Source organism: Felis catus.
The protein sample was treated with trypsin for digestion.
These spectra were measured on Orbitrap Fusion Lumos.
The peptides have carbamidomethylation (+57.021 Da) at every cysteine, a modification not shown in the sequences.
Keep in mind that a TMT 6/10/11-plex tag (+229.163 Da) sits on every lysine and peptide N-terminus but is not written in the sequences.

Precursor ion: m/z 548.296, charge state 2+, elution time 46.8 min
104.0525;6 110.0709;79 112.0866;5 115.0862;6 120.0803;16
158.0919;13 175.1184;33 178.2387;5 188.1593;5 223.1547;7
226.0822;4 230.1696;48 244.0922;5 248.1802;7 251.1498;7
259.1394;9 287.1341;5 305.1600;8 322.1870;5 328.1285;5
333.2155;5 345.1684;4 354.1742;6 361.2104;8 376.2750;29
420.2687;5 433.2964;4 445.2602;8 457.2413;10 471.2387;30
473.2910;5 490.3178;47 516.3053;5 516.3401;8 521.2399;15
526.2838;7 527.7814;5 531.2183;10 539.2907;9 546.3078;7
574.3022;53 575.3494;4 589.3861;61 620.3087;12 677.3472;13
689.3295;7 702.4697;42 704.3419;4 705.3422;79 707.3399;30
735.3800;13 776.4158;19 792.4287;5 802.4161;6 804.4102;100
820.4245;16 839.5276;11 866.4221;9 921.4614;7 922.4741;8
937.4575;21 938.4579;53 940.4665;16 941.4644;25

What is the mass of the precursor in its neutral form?
1094.577 Da. Working: subtract the proton mass 1.00728 from the m/z, then multiply by 2.

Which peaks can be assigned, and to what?
y1 = 175.1184; y5 = 575.3494; y6 = 735.3800; b1 = 361.2104; b2 = 521.2399; b3 = 620.3087; b4 = 707.3399; b5 = 820.4245; y1-NH3 = 158.0919; y2-NH3 = 259.1394; b4-H2O = 689.3295; b5-H2O = 802.4161; a1 = 333.2155; a5 = 792.4287; precursor-H2O++ = 539.2907; imm. M = 104.0525; imm. R-NH3 = 112.0866; whole tag = 230.1696

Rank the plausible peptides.
#1 MCVSLTR, very strong
Looks chimeric with: SQEMVHLVNK [z=3] - y1 = 376.2750; b2 = 445.2602; y2 = 490.3178; b3 = 574.3022; y3 = 589.3861; y4 = 702.4697; b4 = 705.3422; b5 = 804.4102; y5 = 839.5276; b6 = 941.4644